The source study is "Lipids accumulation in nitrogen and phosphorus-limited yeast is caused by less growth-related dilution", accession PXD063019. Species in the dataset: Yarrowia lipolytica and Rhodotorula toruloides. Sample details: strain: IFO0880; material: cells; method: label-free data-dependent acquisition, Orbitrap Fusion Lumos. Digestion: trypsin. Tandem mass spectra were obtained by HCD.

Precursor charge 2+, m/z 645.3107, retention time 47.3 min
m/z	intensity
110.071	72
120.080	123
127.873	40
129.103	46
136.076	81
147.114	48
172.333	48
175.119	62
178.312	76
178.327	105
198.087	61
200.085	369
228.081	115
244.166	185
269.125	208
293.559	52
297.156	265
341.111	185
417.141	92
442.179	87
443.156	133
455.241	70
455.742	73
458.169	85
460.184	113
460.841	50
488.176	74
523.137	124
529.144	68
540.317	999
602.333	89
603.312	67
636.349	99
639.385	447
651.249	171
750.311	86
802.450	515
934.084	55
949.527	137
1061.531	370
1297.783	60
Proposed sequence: AN(-nh3)GDFYVPAQPK [0.70]
Peak annotations: {"y1": 147.114, "y2": 244.166, "y5": 540.317, "y6": 639.385, "y7": 802.450, "y8": 949.527, "b4": 341.111, "b5": 488.176, "b6": 651.249, "b7": 750.311, "y1-H2O": 129.103, "a3": 198.087, "a5": 460.184, "internal PAQ": 297.156, "internal N(-nh3)GDF": 417.141, "imm(F)": 120.080, "imm(Y)": 136.076}